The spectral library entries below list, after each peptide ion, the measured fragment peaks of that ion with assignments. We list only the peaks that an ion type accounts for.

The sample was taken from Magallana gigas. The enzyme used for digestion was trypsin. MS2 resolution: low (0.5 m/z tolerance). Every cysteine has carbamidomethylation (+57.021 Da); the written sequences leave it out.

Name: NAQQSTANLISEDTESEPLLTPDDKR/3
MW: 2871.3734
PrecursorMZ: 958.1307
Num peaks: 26
442.28 71 b(4)
527.81 99 y(9)²⁺
630.40 108 y(5) or b(6)
683.36 127 b(7)-H2O
700.35 50 y(12)²⁺
731.43 98 y(6)
808.64 56 y(14)²⁺
872.91 139 y(15)²⁺
896.65 353 y(24)³⁺
911.48 99 b(9)-NH3
916.68 783 y(16)²⁺
928.55 120 b(9)
929.44 71 b(9) 13C
973.11 211 y(17)²⁺
1024.49 60 b(10)-NH3
1029.62 190 y(18)²⁺
1041.53 52 b(10)
1054.51 57 y(9)
1086.67 423 y(19)²⁺
1122.29 545 y(20)²⁺ or b(21)²⁺
1172.83 563 y(21)²⁺
1216.29 999 y(22)²⁺
1270.73 54 y(11)
1280.30 784 y(23)²⁺
1344.31 118 y(24)²⁺
1818.73 44 b(17)
How sure: 0.99

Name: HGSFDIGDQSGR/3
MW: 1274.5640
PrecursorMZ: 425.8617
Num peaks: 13
310.26 70 y(6)²⁺
319.32 38 y(3)
329.31 64 b(6)²⁺
366.83 21 y(7)²⁺
419.74 449 p-H2O³⁺
447.31 39 y(4)
522.97 999 b(10)²⁺
544.23 104 b(5)
562.30 34 y(5)
619.29 75 y(6)
620.30 10 y(6) 13C
657.33 72 b(6)
658.31 12 b(6) 13C
How sure: 0.99